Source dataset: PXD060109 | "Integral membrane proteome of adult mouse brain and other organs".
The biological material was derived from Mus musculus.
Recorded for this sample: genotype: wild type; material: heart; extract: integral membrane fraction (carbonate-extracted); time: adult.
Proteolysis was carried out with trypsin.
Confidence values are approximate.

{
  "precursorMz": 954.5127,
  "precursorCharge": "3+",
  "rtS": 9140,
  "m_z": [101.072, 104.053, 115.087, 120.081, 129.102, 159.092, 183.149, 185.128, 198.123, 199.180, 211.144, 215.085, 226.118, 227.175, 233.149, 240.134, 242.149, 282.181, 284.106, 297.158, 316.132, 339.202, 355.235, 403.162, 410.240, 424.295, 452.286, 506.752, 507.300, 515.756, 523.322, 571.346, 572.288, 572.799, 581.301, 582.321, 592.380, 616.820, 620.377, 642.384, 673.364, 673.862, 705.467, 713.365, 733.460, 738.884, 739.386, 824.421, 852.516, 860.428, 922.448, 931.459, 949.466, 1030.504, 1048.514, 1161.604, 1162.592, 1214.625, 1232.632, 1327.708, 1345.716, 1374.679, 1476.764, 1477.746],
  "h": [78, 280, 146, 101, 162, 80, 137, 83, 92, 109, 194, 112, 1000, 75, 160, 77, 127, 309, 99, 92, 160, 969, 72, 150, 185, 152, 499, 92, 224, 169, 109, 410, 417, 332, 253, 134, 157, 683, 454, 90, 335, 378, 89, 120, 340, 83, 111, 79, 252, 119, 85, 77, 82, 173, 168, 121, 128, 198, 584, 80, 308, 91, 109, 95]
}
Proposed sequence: [Formyl]-TKPNLMFSTLAIMSTMTLPLAPQLIT, unlikely, 20%; or T[Formyl]KPNLMFSTLAIMSTMTLPLAPQLIT, unlikely, 15%
Neutral mass: 2860.516 Da
Assigned peaks for the first candidate: 226.12 b4-H2O^2; 339.20 internal PQL; 616.82 b11^2; 1232.63 b11; 452.29 internal PQLI; 620.38 internal PLAPQL; 571.35 y5; 673.86 b12^2 iso1; 673.36 b12^2; 282.18 internal PLA; 1345.72 b12; 104.05 imm(M); 581.30 b10^2; 852.52 y8; 1214.63 b11-H2O; 211.14 internal LP; 410.24 internal LAPQ; 1030.50 b9-H2O; 515.76 b9-H2O^2; 1048.51 b9; 233.15 y2; 183.15 internal LP-CO; 582.32 b5; 242.15 internal QL; 1161.60 b10; 713.37 b6; 860.43 b7; 739.39 b13^2 iso1; 199.18 internal LI-CO; 1476.76 b13; 120.08 imm(F); 297.16 internal APQ; 642.38 y6; 185.13 internal LA; 738.88 b13^2; 1327.71 b12-H2O; 101.07 imm(Q); 240.13 b2-H2O; 227.18 internal LI; 355.24 internal QLI